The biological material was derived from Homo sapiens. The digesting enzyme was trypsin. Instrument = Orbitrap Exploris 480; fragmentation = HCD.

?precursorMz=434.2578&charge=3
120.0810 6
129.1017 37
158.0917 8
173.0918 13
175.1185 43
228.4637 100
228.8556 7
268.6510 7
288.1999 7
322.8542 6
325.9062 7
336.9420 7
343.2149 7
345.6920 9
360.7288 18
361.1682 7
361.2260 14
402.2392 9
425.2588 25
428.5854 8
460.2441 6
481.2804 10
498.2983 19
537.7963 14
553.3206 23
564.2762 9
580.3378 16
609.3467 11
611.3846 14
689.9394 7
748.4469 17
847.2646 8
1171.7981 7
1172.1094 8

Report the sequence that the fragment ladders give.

With a charge of 3+, the precursor at m/z 434.2578 amounts to 1299.752 Da as a neutral molecule.

Series: y; read from: C-terminus; start: water plus a proton (19.018):
y1 175.1185: +156.1007 = R
y2 288.1999: +113.0814 = L/I
y3 425.2588: +137.0589 = H
y4 553.3206: +128.0618 = Q
MH+ minus the last y ion: 747.44 = a gap, left open

We read the b series from the N-terminus, starting from a proton (1.007):
b? 498.2983: +497.2910 = a gap, left open
b? 611.3846: +113.0863 = L/I
b? 748.4469: +137.0623 = H

Reading, N- to C-terminus: [497.2910]LHQHLR (unresolved stretches are given as masses). Each L may be isoleucine.

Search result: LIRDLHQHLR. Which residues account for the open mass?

The gap of 497.2910 is LIRD, calculated 497.296.
Total: 1299.752 Da calculated, 1299.752 Da from the precursor.

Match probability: 0.99
Peak identities: y1-NH3 = 158.0917, y1 = 175.1185, y4-NH3++ = 268.6510, y2 = 288.1999, y5++ = 345.6920, y6++ = 402.2392, y3 = 425.2588, precursor-NH3+++ = 428.5854, b4-NH3 = 481.2804, b4 = 498.2983, y8++ = 537.7963, y4 = 553.3206, b5 = 611.3846, b6 = 748.4469